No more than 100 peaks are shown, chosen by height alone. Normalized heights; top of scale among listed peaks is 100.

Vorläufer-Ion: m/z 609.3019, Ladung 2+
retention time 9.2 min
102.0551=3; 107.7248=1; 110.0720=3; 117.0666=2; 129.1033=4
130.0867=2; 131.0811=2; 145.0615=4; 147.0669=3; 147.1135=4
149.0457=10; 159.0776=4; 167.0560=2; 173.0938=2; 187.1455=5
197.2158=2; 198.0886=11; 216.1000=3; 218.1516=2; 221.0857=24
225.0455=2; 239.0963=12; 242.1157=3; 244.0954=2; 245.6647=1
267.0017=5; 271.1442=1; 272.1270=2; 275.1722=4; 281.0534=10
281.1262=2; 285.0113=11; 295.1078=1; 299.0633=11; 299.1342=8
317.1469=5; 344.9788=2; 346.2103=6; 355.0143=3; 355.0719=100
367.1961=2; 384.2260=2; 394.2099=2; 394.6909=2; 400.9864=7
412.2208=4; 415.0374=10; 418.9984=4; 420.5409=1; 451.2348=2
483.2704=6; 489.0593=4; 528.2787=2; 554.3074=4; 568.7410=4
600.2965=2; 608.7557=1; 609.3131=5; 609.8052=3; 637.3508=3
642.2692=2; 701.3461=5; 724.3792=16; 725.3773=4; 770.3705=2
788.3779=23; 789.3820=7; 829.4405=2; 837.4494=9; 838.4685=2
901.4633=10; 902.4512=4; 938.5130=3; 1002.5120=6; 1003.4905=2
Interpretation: GSATLSM[+15.9949]AHAGAK
Match probability: 0.99
Theoretical neutral mass: 1216.5870 Da | Precursor error: +1.8 ppm | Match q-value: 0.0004 | Protein: Malate dehydrogenase, mitochondrial (MDH1, P17505) | Residues: 239-251 | Species: Saccharomyces cerevisiae | Peptide ends: one end was not made by the enzyme | Order not shown by the fragments: G1-S2
Fragment assignments: 147.1135 -> y1, 218.1516 -> y2, 275.1722 -> y3, 346.2103 -> y4, 483.2704 -> y5, 554.3074 -> y6, 701.3461 -> y7, 788.3779 -> y8, 394.6909 -> y8 2+, 901.4633 -> y9, 451.2348 -> y9 2+, 1002.5120 -> y10, 145.0615 -> b2, 216.1000 -> b3, 317.1469 -> b4, 129.1033 -> y1-H2O, 130.0867 -> y1-NH3, 724.3792 -> y8-CH4SO, 770.3705 -> y8-H2O, 938.5130 -> y10-CH4SO, 528.2787 -> y11-H2O 2+, 198.0886 -> b3-H2O, 299.1342 -> b4-H2O, 412.2208 -> b5-H2O, 117.0666 -> a2, 600.2965 -> precursor-H2O 2+, 110.0720 -> immonium H, 725.3773 -> y8-CH4SO isotope, 789.3820 -> y8 isotope

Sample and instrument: Origin (species): Saccharomyces cerevisiae. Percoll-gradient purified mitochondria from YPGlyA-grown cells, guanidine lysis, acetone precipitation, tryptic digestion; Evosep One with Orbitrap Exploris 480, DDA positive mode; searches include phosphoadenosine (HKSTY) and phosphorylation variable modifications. Experimental condition: material: mitochondria; genotype: fmp40 deletion; method: Orbitrap Exploris 480, DDA positive mode. The sample was digested using trypsin. Spectra were acquired by HCD fragmentation.